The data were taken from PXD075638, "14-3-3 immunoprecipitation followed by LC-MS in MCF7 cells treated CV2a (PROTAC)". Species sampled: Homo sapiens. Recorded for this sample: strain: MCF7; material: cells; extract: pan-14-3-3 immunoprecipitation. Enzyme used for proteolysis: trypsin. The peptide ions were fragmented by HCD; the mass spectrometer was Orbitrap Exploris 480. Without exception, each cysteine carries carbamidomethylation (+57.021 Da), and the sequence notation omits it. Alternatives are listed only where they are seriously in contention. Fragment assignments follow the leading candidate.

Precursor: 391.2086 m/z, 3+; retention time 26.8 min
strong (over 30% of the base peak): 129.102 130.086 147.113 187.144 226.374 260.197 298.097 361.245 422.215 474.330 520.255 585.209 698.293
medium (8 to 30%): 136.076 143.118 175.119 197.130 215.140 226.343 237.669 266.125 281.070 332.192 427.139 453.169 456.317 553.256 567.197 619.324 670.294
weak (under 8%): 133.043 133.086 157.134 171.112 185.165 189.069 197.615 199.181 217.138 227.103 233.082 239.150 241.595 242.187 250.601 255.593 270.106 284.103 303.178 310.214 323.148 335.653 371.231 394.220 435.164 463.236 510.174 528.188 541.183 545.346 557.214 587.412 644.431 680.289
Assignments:
ion	m/z
y(1) +K	147.113
y(2) +I	260.197
y(3) +T	361.245
y(4) +L	474.330
y(4)++	237.669
y(5) +L	587.412
y(6) +G	644.431
b(2) +CH	298.097
b(3) +E	427.139
b(4) +T	528.188
b(5) +G	585.209
b(6) +L	698.293
y(1)-H2O	129.102
y(1)-NH3	130.086
y(2)-H2O	242.187
y(4)-H2O	456.317
b(4)-H2O	510.174
b(4)-H2O++	255.593
b(5)-H2O	567.197
b(5)-H2O++	284.103
b(6)-H2O	680.289
a(1)	133.043
a(5)	557.214
a(6)	670.294
internal GL-CO	143.118
internal GL	171.112
internal LT-CO	187.144
internal LT-H2O	197.130
internal LT	215.140
Call: CHETGLLTIK (0.99)
Mods: only the fixed ones
Calculated monoisotopic mass: 1170.6067 Da
Mass error: -2.3 ppm
Explained intensity: 67%
Backbone bonds with an ion: 8 of 9
Measured neutral mass: 1170.604 Da
Residues whose order the peaks leave open: C1-H2